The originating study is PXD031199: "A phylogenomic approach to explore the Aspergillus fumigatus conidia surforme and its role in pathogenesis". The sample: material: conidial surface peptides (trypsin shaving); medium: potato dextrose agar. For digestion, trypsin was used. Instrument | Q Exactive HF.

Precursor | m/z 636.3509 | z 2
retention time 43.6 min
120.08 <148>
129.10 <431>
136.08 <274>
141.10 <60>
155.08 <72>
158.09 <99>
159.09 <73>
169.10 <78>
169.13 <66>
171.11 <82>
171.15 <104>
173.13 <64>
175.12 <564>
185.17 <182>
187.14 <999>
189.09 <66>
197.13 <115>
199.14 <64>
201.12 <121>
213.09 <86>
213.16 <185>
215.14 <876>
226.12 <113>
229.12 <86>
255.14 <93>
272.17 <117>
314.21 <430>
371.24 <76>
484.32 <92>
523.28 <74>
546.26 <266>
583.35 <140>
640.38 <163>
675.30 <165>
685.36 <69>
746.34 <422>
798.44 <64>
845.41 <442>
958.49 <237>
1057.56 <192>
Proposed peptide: TIVIVAEGAQDR
Est. probability: 99%
Monoisotopic mass: 1270.6881 Da | Precursor error: -0.7 ppm | Share of listed intensity explained: 65% | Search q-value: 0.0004 | Neutral mass: 1270.687 Da | Residues whose order the peaks leave open: T1-I2, G8-D11
Marked peaks: {"158.09": "y1-NH3", "171.11": "int(VA)", "175.12": "y1", "185.17": "int(IV-CO)", "187.14": "a2", "197.13": "b2-H2O", "213.16": "int(IV)", "215.14": "b2", "314.21": "b3", "546.26": "y5", "675.30": "y6", "746.34": "y7", "845.41": "y8", "958.49": "y9", "1057.56": "y10"}
Another precursor seems to contribute: RVLVDGPSTEENKIVPR [z=3] - y2 272.17, y3 371.24, y4 484.32, b5 583.35, b6 640.38